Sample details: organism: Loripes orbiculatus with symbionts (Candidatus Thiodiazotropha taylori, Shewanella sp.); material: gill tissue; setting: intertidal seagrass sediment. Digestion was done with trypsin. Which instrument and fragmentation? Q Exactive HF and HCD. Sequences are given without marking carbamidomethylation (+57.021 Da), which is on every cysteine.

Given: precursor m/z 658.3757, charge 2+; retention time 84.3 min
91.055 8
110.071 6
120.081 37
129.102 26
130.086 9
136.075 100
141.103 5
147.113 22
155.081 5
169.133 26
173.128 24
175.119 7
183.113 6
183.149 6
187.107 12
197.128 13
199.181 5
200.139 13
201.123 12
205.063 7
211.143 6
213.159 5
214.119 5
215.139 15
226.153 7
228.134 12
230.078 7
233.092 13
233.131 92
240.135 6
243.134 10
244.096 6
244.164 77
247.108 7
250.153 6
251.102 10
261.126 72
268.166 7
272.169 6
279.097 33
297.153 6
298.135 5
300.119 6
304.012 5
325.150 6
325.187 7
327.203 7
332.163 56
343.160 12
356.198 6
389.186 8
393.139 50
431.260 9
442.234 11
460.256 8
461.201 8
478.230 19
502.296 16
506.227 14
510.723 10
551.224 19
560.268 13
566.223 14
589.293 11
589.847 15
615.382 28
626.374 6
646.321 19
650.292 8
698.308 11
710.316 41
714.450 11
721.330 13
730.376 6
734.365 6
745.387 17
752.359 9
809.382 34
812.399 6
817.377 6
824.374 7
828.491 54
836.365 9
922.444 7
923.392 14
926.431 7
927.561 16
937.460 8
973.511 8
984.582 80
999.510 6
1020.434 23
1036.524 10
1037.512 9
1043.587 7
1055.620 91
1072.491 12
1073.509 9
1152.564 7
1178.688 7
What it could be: {"M[Oxidation]LAGVNVLANAVK": "confident"}
Calculated mass: 1314.7330 Da
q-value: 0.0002
Source protein: Chaperonin GroEL (groL, A0A2T3H517)
Order taken from the database: M1-L2, N10-V12
Interpreted peaks: 129.10 (y1-H2O+), 130.09 (y1-NH3+), 147.11 (y1+), 197.13 (b2-CH4SO+), 228.13 (int. AGV), 233.13 (a2+), 261.13 (b2+), 268.17 (b3-CH4SO+), 325.19 (b4-CH4SO+), 327.20 (int. NVL), 332.16 (b3+), 389.19 (b4+), 431.26 (y4+), 502.30 (y5+), 615.38 (y6+), 626.37 (prec-CH4SO++), 714.45 (y7+), 828.49 (y8+), 927.56 (y9+), 984.58 (y10+), 1055.62 (y11+)